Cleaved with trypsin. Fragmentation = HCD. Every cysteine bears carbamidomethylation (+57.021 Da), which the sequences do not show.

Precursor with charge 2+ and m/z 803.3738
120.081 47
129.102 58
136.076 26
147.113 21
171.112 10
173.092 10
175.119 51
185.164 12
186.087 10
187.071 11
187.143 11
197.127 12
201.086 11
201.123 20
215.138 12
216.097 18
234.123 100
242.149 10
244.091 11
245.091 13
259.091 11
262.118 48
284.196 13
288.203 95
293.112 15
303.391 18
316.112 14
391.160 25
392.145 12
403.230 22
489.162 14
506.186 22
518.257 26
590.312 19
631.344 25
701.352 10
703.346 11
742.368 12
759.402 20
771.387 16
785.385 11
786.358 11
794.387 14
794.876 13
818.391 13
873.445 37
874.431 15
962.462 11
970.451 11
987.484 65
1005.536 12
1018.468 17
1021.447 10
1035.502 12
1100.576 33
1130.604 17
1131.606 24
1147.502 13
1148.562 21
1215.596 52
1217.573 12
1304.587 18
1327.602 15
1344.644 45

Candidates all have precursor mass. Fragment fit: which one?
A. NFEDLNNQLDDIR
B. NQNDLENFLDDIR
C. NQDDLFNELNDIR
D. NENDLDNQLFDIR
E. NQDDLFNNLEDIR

Selected: A, NFEDLNNQLDDIR.

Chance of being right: 90%
Assigned peaks: y1 175.119 | y2 288.203 | y3 403.230 | y4 518.257 | y5 631.344 | y6 759.402 | y7 873.445 | y8 987.484 | y9 1100.576 | y10 1215.596 | y11 1344.644 | b2 262.118 | b3 391.160 | b4 506.186 | y6-NH3 742.368 | y8-NH3 970.451 | y11-NH3 1327.602 | b2-NH3 245.091 | b4-NH3 489.162 | a2 234.123 | int QL 242.149 | int FED 392.145 | imm. F 120.081